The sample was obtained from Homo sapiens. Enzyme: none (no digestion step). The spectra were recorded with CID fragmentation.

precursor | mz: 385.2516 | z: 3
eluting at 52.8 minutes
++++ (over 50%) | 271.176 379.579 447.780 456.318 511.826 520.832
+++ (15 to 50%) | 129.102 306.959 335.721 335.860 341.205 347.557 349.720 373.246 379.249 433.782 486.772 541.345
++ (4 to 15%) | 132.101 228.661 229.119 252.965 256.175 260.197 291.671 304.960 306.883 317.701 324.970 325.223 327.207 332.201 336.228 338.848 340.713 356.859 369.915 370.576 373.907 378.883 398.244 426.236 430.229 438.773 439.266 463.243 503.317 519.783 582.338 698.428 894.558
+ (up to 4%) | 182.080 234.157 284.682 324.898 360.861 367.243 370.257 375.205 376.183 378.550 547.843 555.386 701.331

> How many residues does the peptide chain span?
10 residues.

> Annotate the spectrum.
y1 +L 132.101, y2 +K 260.197, y4 +PV 456.318, y4++ 228.661, y5 +V 555.386, b2 +RV 256.175, b6 698.428, b6++ 349.720, b7++ +P 398.244, b8 +V 894.558, b8++ 447.780, b9++ +K 511.826, b3-NH3 367.243, b4-H2O++ 234.157, b5-NH3 582.338, b5-NH3++ 291.671, b6-H2O++ 340.713, b6-NH3++ 341.205, b8-H2O++ 438.773, b8-NH3++ 439.266, b9-NH3++ 503.317, parent-H2O+++ 379.249, parent-NH3+++ 379.579, PVK internal 325.223

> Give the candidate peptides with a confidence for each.
RVKTNVPVKL [99%]

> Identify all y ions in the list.
y1, y2, y4 and y5.